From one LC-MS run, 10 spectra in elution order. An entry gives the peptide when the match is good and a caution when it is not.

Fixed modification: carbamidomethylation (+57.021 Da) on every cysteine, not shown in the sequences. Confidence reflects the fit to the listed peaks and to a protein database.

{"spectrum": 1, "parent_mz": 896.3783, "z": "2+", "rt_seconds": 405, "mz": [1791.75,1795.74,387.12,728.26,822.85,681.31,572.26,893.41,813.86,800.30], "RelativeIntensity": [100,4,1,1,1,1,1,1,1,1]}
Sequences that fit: not identified

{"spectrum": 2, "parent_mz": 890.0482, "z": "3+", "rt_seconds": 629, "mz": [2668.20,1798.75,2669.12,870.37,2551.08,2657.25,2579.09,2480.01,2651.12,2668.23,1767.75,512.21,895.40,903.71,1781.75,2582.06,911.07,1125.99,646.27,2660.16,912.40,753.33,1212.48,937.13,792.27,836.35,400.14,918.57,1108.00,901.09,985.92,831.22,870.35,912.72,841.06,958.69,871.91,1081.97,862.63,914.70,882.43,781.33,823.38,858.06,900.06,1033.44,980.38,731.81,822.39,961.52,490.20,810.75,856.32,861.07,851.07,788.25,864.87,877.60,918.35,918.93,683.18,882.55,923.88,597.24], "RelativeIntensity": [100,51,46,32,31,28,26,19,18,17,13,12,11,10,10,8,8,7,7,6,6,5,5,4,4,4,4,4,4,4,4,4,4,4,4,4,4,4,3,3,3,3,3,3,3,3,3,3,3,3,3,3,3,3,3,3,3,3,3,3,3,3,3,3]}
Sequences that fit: unidentified

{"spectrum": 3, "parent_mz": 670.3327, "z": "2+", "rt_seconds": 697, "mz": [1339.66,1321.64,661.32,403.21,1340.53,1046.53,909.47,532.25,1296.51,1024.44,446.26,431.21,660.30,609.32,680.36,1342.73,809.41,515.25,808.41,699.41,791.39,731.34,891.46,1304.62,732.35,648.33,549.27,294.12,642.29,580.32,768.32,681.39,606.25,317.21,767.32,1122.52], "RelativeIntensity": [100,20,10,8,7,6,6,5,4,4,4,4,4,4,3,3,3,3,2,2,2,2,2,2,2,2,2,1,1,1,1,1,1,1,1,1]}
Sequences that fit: unknown

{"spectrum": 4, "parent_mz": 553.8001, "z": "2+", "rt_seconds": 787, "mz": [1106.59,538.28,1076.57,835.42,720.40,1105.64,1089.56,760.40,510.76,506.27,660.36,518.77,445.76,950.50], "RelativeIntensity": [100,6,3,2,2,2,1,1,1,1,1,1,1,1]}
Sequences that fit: unidentified

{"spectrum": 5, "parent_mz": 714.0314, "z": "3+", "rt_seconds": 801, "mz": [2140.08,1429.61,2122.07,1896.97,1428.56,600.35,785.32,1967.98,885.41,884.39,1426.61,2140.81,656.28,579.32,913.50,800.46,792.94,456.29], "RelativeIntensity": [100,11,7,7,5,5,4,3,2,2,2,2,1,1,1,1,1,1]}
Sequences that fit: no confident match

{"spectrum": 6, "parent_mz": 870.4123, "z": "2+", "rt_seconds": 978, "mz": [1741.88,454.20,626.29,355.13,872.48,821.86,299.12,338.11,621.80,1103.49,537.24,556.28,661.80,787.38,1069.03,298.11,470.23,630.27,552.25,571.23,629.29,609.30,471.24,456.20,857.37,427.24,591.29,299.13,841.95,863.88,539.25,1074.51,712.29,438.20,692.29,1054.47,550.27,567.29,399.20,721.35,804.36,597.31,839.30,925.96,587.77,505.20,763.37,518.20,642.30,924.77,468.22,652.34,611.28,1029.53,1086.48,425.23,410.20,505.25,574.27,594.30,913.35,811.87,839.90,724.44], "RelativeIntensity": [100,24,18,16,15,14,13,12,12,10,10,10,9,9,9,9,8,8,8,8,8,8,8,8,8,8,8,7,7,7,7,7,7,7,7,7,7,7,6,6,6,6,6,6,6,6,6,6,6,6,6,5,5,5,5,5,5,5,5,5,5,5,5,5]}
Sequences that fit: unassigned

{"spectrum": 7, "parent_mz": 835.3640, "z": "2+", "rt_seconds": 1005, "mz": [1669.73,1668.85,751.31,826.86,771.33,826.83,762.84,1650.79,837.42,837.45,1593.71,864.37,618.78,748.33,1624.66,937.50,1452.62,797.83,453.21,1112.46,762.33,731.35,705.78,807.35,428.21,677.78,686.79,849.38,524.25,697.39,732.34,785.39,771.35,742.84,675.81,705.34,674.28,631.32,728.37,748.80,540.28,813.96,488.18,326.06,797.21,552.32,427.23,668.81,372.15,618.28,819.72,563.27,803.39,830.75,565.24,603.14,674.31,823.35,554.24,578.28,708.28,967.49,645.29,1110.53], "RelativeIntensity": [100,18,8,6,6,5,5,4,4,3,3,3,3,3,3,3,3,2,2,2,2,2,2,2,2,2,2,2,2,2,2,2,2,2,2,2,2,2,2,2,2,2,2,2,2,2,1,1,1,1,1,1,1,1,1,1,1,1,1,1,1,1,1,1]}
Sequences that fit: no reliable match

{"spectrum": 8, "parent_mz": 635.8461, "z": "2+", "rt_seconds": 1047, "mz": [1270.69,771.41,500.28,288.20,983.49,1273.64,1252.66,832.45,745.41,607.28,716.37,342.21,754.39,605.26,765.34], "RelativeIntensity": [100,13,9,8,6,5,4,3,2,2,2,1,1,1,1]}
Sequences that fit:
* RWLISDPDLR [0.60]
Assigned peaks: {"288.20": "y(2)", "500.28": "y(4)", "754.39": "b(6)-NH3", "771.41": "b(6)", "983.49": "b(8)", "1270.69": "prec"}

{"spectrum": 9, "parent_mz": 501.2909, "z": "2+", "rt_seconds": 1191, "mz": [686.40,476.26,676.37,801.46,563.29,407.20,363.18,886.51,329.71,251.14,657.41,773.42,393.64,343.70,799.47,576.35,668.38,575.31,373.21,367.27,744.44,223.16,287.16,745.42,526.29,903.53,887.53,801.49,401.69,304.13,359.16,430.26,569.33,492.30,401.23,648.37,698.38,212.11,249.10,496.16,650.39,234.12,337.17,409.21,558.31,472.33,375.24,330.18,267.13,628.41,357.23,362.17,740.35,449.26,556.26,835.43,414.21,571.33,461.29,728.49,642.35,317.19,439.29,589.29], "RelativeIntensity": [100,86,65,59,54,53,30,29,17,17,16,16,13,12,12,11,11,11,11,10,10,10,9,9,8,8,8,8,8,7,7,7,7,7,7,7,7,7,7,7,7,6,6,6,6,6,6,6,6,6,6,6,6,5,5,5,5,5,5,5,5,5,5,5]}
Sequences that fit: no confident match

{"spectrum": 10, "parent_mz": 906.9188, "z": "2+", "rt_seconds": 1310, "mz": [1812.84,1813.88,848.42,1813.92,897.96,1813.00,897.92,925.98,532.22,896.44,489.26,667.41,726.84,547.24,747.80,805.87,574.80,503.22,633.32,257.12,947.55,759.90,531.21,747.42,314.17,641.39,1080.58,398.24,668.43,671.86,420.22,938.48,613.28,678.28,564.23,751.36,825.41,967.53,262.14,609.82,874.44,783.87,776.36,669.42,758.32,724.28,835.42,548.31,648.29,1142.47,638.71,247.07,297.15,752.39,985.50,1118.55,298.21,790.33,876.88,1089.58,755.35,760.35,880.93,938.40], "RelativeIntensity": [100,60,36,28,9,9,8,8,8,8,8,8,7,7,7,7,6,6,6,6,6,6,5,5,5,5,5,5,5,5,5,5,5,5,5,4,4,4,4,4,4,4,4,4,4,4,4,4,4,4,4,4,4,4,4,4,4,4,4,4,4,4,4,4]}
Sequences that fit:
* NPDGFFLM(+15.99)IEGSNIDK [0.50]
Assigned peaks: {"262.14": "y(2)", "489.26": "y(4)", "503.22": "y(9)-NH3++", "531.21": "b(5)", "633.32": "y(6)", "678.28": "b(6)", "897.92": "prec-H2O++", "938.40": "b(8)", "1812.84": "prec"}

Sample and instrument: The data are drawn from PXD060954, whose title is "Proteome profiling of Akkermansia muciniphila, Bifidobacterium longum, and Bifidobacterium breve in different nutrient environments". The specimen is from Akkermansia muciniphila ATCC BAA-835. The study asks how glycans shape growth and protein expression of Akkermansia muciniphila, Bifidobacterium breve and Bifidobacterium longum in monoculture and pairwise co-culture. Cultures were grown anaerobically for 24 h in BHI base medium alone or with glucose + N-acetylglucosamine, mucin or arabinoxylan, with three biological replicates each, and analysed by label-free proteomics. Sample details: strain: ATCC BAA-835; treatment: monoculture; medium: BHI base medium; material: cell pellet; time: 24 h. Proteolysis: trypsin. The mass spectrometer was timsTOF Pro.